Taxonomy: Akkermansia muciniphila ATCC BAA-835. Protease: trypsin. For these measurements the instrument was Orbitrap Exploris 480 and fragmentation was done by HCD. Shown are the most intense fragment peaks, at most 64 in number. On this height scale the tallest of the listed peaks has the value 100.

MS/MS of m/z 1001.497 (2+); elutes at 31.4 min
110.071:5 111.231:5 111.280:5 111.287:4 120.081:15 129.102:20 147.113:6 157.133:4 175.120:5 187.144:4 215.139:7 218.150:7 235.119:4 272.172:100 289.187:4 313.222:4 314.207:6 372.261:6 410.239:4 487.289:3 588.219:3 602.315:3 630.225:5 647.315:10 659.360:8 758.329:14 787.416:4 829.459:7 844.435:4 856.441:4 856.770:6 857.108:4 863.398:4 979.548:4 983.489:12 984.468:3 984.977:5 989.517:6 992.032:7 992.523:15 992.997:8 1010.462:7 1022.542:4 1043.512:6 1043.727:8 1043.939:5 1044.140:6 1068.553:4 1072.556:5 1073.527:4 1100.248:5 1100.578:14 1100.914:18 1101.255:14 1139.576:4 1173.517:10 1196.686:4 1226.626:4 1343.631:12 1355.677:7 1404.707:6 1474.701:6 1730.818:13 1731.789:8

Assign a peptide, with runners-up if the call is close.
KAINTMGLYFSEPYDPR 0.90

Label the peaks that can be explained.
120.081,imm F
175.120,y1
272.172,y2
313.222,b3
410.239,b4-NH3
647.315,y5
659.360,b6
829.459,b8
863.398,y7
992.523,b9
992.997,p-NH3++
1010.462,y8
1139.576,b10
1173.517,y9
1226.626,b11
1343.631,y11
1355.677,b12
1730.818,b15

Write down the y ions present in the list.
y1, y2, y5, y7, y8, y9 and y11.